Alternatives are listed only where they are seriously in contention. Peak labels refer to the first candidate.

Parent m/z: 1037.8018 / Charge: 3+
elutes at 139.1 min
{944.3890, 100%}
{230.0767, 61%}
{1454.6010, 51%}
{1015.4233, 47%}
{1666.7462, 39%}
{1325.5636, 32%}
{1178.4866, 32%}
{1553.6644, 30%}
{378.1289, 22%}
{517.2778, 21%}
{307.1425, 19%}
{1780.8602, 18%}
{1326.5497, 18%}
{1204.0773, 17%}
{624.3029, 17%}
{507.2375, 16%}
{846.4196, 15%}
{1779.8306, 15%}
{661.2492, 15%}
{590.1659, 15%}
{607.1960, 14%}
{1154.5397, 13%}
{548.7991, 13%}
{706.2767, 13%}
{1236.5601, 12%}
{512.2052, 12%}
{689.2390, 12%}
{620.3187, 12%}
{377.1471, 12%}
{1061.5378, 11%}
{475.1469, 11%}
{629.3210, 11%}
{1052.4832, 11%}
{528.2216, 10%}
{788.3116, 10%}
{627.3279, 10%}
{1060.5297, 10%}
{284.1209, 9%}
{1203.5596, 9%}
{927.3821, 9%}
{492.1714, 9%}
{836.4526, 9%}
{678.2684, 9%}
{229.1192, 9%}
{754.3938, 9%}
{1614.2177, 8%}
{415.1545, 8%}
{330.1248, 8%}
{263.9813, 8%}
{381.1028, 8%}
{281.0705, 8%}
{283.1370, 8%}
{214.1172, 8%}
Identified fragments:
y2: 307.1425
y5: 661.2492
y7: 944.3890
y8: 1015.4233
y9: 1178.4866
y10: 1325.5636
y11: 1454.6010
y12: 1553.6644
y13: 1666.7462
y14: 1779.8306
y20++: 1203.5596
b2: 230.0767
b3: 377.1471
b4: 492.1714
b5: 607.1960
b6: 706.2767
b4-NH3: 475.1469
b5-NH3: 590.1659
b6-NH3: 689.2390
b7-NH3: 788.3116
a6: 678.2684
internal VN: 214.1172
internal DI: 229.1192
internal FDD: 378.1289
internal NNAD: 415.1545
Possible identities:
#1 DNFDDVVNNADIILVEFYAPWC(cam)GHC(cam)K (prob. 99%)
Mass error: -2.1 ppm; Backbone bonds with an ion: 15 of 25; Observed mass: 3110.384 Da; Order not shown by the fragments: D1-N2, V7-I12, P20-W21, C22-H24, C25-K26

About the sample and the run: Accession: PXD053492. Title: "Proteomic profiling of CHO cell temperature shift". This one is from Cricetulus griseus. Sample conditions: strain: CHO-K1 (monoclonal antibody producing); material: cells; medium: SFM-II; treatment: temperature shift to 31 °C. The protease here was trypsin. Instrument: Orbitrap Eclipse, HCD.